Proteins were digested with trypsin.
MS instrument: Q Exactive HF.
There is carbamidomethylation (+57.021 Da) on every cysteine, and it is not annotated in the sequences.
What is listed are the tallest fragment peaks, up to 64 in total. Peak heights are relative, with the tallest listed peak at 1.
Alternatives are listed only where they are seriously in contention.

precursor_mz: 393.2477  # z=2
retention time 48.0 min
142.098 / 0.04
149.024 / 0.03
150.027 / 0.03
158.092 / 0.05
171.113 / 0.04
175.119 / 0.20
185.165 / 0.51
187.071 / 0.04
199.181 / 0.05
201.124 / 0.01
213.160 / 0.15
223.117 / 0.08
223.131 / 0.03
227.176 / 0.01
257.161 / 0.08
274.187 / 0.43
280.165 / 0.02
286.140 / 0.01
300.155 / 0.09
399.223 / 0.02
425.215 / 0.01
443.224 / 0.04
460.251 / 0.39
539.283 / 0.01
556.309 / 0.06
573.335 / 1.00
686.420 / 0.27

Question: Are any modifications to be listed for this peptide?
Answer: No, there is none to report.

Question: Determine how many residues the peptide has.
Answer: 7 residues long.

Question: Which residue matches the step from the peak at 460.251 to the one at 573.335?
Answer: The interval measures 113.084 and matches leucine or isoleucine (L/I), residue mass 113.084.

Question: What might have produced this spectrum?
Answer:
- VLLGEVR	secure, 98%

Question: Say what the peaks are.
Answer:
mz,ion
158.092,y1-NH3
171.113,int LG
175.119,y1
185.165,a2
187.071,int GE
199.181,int LL-CO
213.160,b2
227.176,int LL
257.161,y2-NH3
274.187,y2
286.140,int GEV
300.155,int LGE
399.223,int LGEV
443.224,y4-NH3
460.251,y4
556.309,y5-NH3
573.335,y5
686.420,y6

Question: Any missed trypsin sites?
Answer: None present.

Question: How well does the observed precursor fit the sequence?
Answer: Against the calculated m/z of 393.2476, the error is +0.2 ppm.